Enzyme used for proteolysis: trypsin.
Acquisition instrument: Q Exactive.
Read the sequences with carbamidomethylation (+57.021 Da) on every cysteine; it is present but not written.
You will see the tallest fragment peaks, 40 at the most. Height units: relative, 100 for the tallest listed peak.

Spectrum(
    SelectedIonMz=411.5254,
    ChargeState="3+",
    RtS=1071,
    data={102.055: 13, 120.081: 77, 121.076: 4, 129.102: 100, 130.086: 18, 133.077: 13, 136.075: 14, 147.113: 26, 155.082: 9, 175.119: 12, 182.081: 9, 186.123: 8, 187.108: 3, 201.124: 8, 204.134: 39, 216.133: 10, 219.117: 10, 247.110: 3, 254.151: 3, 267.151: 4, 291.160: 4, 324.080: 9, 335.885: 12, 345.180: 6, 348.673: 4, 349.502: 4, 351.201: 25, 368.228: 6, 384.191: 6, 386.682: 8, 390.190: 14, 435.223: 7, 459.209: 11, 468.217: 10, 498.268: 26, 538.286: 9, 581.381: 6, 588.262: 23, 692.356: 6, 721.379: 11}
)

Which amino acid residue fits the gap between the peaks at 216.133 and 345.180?
The gap comes to 129.047. The residue that fits is glutamate (E), residue mass 129.043.

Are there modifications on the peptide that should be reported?
Yes, the peptide bears oxidation on M7.

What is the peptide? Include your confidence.
SKEAGDM(+15.99)FFGK - high, 99%

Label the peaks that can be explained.
102.055 (imm(E)) | 120.081 (imm(F)) | 129.102 (y1-H2O) | 130.086 (y1-NH3) | 147.113 (y1) | 186.123 (y2-H2O) | 187.108 (y2-NH3) | 204.134 (y2) | 216.133 (b2) | 345.180 (b3) | 351.201 (y3) | 390.190 (parent-CH4SO 3+) | 498.268 (y4) | 588.262 (b6)

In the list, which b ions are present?
b2, b3 and b6.